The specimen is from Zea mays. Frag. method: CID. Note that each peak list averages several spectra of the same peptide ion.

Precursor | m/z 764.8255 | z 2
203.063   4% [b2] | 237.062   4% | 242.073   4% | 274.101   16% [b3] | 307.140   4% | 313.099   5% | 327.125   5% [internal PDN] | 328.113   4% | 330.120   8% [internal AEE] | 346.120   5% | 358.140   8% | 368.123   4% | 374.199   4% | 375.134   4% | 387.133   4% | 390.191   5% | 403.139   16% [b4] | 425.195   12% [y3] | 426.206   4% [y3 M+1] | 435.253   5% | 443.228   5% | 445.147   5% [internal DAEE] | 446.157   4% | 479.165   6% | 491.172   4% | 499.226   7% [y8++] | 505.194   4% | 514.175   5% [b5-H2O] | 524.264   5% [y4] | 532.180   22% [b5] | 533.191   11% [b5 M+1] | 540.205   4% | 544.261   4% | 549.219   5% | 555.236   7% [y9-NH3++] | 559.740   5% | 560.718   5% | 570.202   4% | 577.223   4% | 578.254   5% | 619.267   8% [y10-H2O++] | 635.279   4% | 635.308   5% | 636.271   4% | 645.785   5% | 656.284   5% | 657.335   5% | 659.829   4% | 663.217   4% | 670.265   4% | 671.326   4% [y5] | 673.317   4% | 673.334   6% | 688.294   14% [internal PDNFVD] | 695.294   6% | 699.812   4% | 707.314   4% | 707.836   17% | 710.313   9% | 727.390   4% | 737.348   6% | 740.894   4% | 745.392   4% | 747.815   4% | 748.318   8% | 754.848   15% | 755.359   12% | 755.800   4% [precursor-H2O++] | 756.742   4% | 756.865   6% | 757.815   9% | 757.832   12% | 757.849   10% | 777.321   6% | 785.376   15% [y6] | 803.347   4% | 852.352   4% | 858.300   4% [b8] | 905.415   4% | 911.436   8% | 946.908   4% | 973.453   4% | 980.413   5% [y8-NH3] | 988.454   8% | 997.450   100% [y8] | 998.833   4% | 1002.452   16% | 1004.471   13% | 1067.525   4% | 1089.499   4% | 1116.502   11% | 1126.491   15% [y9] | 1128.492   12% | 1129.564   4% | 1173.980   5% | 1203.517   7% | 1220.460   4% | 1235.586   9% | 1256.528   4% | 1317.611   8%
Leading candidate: SDAEEPDNFVDYK, probability 99%
PTMs: none
Elemental formula: C66H93N15O27
Matched intensity: 40%
Residues whose order the peaks leave open: S1-D2, P6-D7, D11-K13